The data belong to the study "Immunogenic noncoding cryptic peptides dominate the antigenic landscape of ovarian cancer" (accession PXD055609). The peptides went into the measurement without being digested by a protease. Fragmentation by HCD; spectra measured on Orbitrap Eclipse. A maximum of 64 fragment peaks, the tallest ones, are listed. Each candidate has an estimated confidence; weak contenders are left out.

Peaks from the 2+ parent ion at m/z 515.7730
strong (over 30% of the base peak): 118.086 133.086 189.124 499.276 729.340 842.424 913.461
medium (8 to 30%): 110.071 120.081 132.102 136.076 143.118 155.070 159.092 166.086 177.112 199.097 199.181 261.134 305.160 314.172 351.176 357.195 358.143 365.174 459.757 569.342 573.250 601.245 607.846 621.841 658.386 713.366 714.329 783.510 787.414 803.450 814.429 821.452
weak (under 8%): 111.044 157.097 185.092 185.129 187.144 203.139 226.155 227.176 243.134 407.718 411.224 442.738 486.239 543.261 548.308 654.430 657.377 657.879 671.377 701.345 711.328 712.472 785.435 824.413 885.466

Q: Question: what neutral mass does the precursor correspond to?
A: A neutral mass of 1029.531 Da follows from (m/z − 1.00728) × 2.

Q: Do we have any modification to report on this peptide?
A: No, none to report.

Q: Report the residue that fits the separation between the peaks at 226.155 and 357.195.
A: That is a gap of 131.040, so it matches methionine (M) (residue mass 131.040).

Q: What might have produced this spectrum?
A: KPMEGWIAV
Probability correct: 99%

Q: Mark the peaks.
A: 118.086 [y1]; 159.092 [imm(W)]; 189.124 [y2]; 226.155 [b2]; 357.195 [b3]; 358.143 [internal-PME]; 365.174 [b6++]; 486.239 [b4]; 543.261 [b5]; 601.245 [internal-PMEGW]; 701.345 [a6]; 711.328 [b6-H2O]; 714.329 [internal-PMEGWI]; 729.340 [b6]; 814.429 [a7]; 824.413 [b7-H2O]; 842.424 [b7]; 885.466 [a8]; 913.461 [b8]

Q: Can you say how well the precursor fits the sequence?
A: The calculated m/z comes out at 515.7731, for an error of -0.3 ppm.

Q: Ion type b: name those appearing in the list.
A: b2, b3, b4, b5, b6, b7 and b8.

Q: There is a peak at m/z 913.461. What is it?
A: m/z 913.461: b8, the first 8 residues (KPMEGWIA), charge 1+.